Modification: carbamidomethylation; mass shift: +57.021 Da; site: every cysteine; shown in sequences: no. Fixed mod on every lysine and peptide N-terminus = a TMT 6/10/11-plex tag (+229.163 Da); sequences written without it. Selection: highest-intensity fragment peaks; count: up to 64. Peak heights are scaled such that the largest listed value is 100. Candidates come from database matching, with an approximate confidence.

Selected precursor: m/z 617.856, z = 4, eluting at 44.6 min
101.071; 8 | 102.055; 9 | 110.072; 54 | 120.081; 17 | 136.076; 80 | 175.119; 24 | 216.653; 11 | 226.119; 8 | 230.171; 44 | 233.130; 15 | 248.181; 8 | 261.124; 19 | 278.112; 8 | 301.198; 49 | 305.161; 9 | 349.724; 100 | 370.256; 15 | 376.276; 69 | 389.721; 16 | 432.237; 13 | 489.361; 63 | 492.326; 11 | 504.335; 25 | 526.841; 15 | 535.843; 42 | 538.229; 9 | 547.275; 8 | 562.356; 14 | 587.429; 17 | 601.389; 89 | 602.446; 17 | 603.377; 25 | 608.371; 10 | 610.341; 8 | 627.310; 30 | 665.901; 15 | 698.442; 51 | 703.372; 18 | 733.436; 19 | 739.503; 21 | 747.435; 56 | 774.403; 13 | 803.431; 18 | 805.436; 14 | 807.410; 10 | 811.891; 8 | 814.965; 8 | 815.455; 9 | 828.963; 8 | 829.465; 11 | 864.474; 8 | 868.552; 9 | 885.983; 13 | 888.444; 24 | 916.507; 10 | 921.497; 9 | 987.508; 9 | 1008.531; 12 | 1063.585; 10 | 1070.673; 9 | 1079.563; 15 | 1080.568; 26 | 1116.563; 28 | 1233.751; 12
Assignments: 101.07 (imm Q); 136.08 (imm Y); 226.12 (internal PQ); 230.17 (whole tag); 233.13 (internal YP-28); 261.12 (internal YP); 278.11 (internal YN); 301.20 (y3(2+)); 349.72 (y4(2+)); 376.28 (y1); 492.33 (b4(2+)); 504.34 (y2); 526.84 (b5-18(2+)); 535.84 (b5(2+)); 538.23 (internal PYYN); 587.43 (b1); 601.39 (y3); 608.37 (b6-18(2+)); 665.90 (b7(2+)); 698.44 (y4); 747.44 (b8(2+)); 828.96 (b9(2+)); 829.47 (b9(2+) iso1); 885.98 (b10(2+)); 1070.67 (b5); 1233.75 (b6)
Peptide candidates:
1. KPWLSYPYYNPPQK, 0.99
Chemical formula: C112[13C]12H181N22[15N]3O27; Calculated mass: 2467.3872 Da; Share of listed intensity explained: 55%; Bonds covered: 11 of 13; Taxon: Rattus norvegicus; Observed mass: 2467.395 Da

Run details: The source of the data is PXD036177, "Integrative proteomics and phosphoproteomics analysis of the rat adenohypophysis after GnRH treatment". The analysed material came from Rattus norvegicus. The protease here was trypsin. Instrument = Q Exactive HF; fragmentation = HCD.